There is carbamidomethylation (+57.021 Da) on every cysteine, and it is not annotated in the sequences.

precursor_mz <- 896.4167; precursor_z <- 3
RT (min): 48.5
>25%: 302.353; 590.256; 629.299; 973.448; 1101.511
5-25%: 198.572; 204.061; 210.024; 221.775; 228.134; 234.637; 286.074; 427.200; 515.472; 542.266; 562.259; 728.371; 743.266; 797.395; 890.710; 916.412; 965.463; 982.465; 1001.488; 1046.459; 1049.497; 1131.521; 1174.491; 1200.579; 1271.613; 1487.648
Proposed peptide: H(ox)SSVYPTQEELEAVQNMVSHTER (confidence 70%)
Peak assignments: 228.134 = VQ internal, 542.266 = y4, 562.259 = a5, 590.256 = b5, 629.299 = y5, 728.371 = y6, 916.412 = b8, 973.448 = y8, 1049.497 = y18(2+), 1101.511 = y9, 1174.491 = b10, 1200.579 = y10, 1271.613 = y11, 1487.648 = b13

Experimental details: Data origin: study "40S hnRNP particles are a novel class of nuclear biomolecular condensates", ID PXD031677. The sample was sourced from Homo sapiens. The proteins underwent trypsin digestion.